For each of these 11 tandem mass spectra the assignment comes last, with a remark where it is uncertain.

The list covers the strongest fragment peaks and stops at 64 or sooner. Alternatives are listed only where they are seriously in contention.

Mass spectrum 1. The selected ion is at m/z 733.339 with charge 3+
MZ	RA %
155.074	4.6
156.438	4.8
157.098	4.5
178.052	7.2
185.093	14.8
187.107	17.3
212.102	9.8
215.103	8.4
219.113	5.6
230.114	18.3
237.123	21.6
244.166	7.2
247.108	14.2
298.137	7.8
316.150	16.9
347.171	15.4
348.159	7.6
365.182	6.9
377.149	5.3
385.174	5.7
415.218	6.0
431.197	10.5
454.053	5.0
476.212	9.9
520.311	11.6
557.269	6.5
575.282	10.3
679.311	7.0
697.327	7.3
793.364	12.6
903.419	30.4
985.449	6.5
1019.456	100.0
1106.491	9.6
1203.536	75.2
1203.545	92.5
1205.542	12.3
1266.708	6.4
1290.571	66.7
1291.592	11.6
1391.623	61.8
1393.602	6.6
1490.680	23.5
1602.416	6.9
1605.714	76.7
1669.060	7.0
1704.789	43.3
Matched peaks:
ion	m/z
y5	679.311
y6	793.364
y8	1019.456
y9	1106.491
y10	1203.545
y11	1290.571
y12	1391.623
y13	1490.680
y14	1605.714
y15	1704.789
y16^2	903.419
b3	230.114
b3-H2O	212.102
b5-H2O	476.212
b6-H2O	575.282
int SP-CO	157.098
int SP	185.093
int VD-CO	187.107
int VD	215.103
int TVD-H2O	298.137
int TVD	316.150
int TVDV	415.218
Peptide: AGTYTVDVTSPSPENC(cam)TS(fo)RK
Estimated confidence: tentative, 45%
Also possible: AGTYTVDVTSPSPENC(cam)T(fo)SRK (tentative, 40%)
The site of the modification is ambiguous.

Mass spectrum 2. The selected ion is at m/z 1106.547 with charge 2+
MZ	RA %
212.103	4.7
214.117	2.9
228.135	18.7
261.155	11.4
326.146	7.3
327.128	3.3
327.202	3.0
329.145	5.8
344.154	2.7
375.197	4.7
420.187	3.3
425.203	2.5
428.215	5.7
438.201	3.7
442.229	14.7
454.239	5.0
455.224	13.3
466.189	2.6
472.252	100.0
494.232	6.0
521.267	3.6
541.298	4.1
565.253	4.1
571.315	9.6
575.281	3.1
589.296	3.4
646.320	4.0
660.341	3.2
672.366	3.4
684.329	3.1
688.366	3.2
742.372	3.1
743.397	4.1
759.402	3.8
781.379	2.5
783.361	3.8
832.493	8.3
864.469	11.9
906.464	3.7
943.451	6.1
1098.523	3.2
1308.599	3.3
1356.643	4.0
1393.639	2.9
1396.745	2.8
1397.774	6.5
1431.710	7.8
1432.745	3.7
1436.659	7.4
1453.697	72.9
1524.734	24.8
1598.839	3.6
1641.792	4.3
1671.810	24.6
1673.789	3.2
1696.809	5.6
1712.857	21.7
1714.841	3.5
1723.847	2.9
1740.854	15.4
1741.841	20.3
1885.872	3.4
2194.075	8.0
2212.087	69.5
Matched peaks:
ion	m/z
y2	261.155
y3	375.197
y4	472.252
y5	571.315
y6	672.366
y7	743.397
y8	906.464
y12	1356.643
y13	1453.697
y14	1524.734
y15	1671.810
y17	1885.872
y17^2	943.451
b2	228.135
b3	327.202
b4	442.229
b5	541.298
b6	688.366
b7	759.402
b15	1641.792
b16	1740.854
y4-H2O	454.239
y4-NH3	455.224
y13-NH3	1436.659
b4-NH3	425.203
b7-NH3	742.372
a16	1712.857
p	2212.087
int PN	212.103
int NV	214.117
int PNN	326.146
int NVD	329.145
int NVDV	428.215
Peptide: INVDVFAPGEEIYATVPNNK + a sodium ion in place of a proton (+21.982 Da) (site open)
Estimated confidence: fairly confident, 90%

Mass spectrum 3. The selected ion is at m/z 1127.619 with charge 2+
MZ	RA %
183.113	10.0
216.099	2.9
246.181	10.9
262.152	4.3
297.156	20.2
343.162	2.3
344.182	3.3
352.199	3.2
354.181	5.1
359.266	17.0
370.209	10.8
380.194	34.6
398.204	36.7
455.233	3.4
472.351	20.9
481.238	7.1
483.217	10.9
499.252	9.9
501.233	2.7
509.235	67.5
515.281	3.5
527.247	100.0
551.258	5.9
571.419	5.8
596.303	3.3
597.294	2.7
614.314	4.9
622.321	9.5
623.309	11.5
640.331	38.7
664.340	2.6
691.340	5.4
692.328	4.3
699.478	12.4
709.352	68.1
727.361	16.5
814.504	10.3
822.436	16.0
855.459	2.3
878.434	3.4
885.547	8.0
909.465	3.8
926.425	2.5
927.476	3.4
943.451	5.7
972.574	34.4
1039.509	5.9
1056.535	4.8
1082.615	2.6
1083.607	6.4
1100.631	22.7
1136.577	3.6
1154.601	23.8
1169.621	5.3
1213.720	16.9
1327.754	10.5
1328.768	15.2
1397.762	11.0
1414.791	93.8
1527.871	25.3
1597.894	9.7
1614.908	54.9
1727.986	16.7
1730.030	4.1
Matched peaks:
ion	m/z
y2	246.181
y3	359.266
y4	472.351
y5	571.419
y6	699.478
y7	814.504
y8	885.547
y9	972.574
y10	1100.631
y11	1213.720
y12	1327.754
y13	1414.791
y14	1527.871
y15	1614.908
y16	1727.986
b2	183.113
b3	297.156
b4	398.204
b5	527.247
b6	640.331
b7	727.361
b9	927.476
b11	1154.601
y10-H2O	1082.615
y10-NH3	1083.607
y13-NH3	1397.762
y15-NH3	1597.894
b4-H2O	380.194
b5-H2O	509.235
b6-H2O	622.321
b6-NH3	623.309
b7-H2O	709.352
b8-H2O	822.436
b9-H2O	909.465
a4	370.209
a5	499.252
int NT	216.099
int DQV	343.162
int TEL	344.182
y12+i	1328.768
Peptide: (+26)-VGNTELSISNLQSADQVLLVK
Estimated confidence: fairly confident, 90%
Calculated mass: 2253.2216 Da | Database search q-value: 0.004

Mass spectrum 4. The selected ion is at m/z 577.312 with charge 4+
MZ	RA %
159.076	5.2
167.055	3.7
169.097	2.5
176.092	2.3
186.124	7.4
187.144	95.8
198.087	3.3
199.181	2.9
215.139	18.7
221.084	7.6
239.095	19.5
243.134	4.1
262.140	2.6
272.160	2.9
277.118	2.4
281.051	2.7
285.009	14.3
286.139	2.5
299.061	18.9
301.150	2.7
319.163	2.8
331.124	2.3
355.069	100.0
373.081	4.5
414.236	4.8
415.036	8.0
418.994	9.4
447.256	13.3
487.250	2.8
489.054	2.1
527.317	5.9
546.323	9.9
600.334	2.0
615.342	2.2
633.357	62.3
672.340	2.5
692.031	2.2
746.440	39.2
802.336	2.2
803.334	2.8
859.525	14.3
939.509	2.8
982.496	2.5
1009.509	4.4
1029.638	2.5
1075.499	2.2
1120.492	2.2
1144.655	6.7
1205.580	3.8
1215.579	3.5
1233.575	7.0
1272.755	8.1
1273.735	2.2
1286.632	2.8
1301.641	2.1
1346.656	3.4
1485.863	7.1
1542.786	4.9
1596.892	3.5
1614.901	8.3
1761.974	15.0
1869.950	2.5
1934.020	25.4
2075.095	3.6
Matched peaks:
ion	m/z
y2	319.163
y3	447.256
y4	546.323
y5	633.357
y6	746.440
y7	859.525
y9	1029.638
y10	1144.655
y11	1272.755
y13	1485.863
y14	1614.901
y15	1761.974
y17	1934.020
b2	215.139
b3	272.160
y2-H2O	301.150
y5-H2O	615.342
y14-H2O	1596.892
b15-H2O	1542.786
a2	187.144
int GT	159.076
int FE	277.118
int DGL	286.139
int GTGD	331.124
int KDGL	414.236
int SVKD(cam)	487.250
Peptide: TLGTGDFENVKDGLLISVKD(cam)K
Estimated confidence: leaning, 65%
Also possible: TLGTGDFENVKDGLLISVKDK(cam) (doubtful, 5%); TLGTGDFENVKDGLLISVK(cam)DK (doubtful, 5%)
The site of the modification is ambiguous.

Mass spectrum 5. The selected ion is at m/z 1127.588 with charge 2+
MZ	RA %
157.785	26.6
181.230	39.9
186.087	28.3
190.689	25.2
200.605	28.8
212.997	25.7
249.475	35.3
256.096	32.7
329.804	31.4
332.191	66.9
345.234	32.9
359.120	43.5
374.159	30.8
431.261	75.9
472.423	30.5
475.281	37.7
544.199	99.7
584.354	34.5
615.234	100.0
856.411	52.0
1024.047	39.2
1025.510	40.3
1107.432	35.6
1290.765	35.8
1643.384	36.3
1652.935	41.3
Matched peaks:
ion	m/z
y3	332.191
y4	431.261
b4	359.120
b6	544.199
b7	615.234
Peptide: (fo)-SGDAQGALAQLKDAENLIVNAK
Estimated confidence: doubtful, 35%

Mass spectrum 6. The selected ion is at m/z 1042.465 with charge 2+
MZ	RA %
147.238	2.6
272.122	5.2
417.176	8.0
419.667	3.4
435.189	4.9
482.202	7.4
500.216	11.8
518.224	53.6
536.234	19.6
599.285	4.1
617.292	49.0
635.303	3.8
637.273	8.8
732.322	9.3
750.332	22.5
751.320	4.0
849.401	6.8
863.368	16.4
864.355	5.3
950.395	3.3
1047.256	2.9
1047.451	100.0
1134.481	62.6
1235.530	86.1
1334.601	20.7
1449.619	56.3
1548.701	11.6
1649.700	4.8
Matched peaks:
ion	m/z
y5	637.273
y7	863.368
y8	950.395
y9	1047.451
y10	1134.481
y11	1235.530
y12	1334.601
y13	1449.619
y14	1548.701
b3	272.122
b4	435.189
b5	536.234
b6	635.303
b7	750.332
b8	849.401
b4-H2O	417.176
b5-H2O	518.224
b6-H2O	617.292
b7-H2O	732.322
Peptide: (ac)-AGTYTVDVTSPSPENC(cam)TSR
Estimated confidence: fairly confident, 90%
Formula: C85H134N24O35S | Calculated mass: 2082.9164 Da | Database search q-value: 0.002

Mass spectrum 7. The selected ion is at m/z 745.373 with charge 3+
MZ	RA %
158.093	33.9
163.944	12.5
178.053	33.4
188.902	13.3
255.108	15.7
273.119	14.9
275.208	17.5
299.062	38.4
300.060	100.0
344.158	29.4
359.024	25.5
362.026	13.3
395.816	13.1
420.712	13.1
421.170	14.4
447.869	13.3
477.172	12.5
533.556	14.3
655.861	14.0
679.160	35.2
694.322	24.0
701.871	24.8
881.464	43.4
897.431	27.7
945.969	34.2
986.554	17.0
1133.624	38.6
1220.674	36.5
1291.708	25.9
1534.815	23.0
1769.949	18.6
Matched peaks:
ion	m/z
y2	275.208
y9	986.554
y10	1133.624
y11	1220.674
y12	1291.708
y14	1534.815
y17^2	881.464
y18^2	945.969
b3	273.119
b4	344.158
y13-NH3^2	701.871
b3-H2O	255.108
Peptide: GTNAEGAVDQASFD(cam)AGIANIKK
Estimated confidence: doubtful, 35%

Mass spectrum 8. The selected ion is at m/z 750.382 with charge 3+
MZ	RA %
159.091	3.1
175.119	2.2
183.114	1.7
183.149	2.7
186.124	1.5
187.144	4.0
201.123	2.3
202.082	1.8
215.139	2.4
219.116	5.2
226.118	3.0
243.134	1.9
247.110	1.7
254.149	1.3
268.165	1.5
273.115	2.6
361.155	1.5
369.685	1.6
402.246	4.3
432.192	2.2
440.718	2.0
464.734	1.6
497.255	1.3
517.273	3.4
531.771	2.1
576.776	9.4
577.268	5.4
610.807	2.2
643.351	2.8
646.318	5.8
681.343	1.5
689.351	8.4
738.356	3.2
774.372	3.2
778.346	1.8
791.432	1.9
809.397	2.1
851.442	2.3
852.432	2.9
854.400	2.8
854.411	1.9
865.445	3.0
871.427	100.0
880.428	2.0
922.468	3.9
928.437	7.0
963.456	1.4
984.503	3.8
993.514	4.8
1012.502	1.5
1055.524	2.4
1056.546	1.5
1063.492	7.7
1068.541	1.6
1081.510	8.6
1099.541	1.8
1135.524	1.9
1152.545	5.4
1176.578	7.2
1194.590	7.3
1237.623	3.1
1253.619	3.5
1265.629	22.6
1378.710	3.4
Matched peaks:
ion	m/z
y1	175.119
y3	402.246
y4	517.273
y5	646.318
y6	774.372
y7	871.427
y8	984.503
b2	268.165
b6	738.356
b6^2	369.685
b7	851.442
b9	993.514
b11	1194.590
b12	1265.629
b13	1378.710
y7-NH3	854.400
b10-H2O^2	531.771
b11-H2O	1176.578
b13-NH3^2	681.343
int SN	202.082
int PQ	226.118
Peptide: (cam)-IPFADHIAASNALPQEDINR
Estimated confidence: tentative, 55%
Also possible: IPFADH(cam)IAASNALPQEDINR (doubtful, 10%); IPFAD(cam)HIAASNALPQEDINR (doubtful, 10%)
The site of the modification is ambiguous.

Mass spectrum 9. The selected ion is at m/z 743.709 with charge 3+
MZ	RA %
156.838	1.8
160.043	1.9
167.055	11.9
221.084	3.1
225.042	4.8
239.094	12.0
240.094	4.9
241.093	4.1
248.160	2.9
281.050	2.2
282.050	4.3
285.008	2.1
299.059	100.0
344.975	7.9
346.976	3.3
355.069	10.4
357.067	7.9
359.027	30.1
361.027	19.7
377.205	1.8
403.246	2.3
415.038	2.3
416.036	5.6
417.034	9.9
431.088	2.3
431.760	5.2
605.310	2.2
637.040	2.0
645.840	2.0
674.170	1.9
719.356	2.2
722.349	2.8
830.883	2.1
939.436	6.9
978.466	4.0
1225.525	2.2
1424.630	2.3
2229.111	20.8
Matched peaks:
ion	m/z
y2	248.160
y3	377.205
y5	605.310
y6	719.356
y8	939.436
y10	1225.525
y13	1424.630
y15^2	830.883
b7^2	403.246
b12^2	645.840
p	2229.111
Peptide: KDVLIVHAAGND(cam)GYNIDETK
Estimated confidence: doubtful, 25%
Also possible: KDVLIVH(cam)AAGNDGYNIDETK (doubtful, 10%)
The site of the modification is ambiguous.

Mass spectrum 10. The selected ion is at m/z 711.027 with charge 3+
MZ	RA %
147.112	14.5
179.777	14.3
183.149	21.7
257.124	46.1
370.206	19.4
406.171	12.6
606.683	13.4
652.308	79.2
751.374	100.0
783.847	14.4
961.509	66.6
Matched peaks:
ion	m/z
y5	652.308
y6	751.374
y8	961.509
b3	257.124
b4	370.206
Peptide: GAQLVADGLETDPIVFTS(fo)NR
Estimated confidence: doubtful, 20%
Also possible: GAQLVADGLETDPIVFT(fo)SNR (doubtful, 20%)
The site of the modification is ambiguous.

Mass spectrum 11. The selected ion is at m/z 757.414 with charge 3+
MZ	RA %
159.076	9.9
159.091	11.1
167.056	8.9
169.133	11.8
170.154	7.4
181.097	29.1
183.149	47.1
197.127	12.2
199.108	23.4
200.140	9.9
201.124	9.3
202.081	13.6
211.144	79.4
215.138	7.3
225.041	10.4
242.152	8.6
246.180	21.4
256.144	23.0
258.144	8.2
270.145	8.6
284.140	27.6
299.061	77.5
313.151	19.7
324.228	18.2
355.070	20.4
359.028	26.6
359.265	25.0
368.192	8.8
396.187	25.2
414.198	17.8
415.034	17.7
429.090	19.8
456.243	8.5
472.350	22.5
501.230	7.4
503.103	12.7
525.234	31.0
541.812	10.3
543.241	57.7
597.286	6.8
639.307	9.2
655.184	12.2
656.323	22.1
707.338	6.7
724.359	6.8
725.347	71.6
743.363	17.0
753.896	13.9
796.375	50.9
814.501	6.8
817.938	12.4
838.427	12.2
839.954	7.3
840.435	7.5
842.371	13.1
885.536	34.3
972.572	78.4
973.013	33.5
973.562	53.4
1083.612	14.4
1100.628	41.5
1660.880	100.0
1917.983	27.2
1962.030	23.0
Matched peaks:
ion	m/z
y2	246.180
y3	359.265
y4	472.350
y7	814.501
y8	885.536
y9	972.572
y10	1100.628
b2	199.108
b3	313.151
b4	414.198
b5	543.241
b6	656.323
b7	743.363
y10-NH3	1083.612
y10-H2O^2	541.812
b2-H2O	181.097
b4-H2O	396.187
b5-H2O	525.234
b6-NH3	639.307
b7-H2O	725.347
b8-H2O	838.427
int DQVL	456.243
Peptide: (ac)-VGNTELSISNLQSADQVLLVK
Estimated confidence: fairly confident, 90%
Formula: C98H168N26O35 | Calculated mass: 2269.2165 Da | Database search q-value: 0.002

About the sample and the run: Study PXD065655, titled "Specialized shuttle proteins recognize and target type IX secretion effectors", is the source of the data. The sample was prepared from Flavobacterium johnsoniae. Digestion: trypsin. The instrument was Q Exactive Plus. Fragment m/z values are singly charged equivalents where a charge could be assigned, and as recorded otherwise.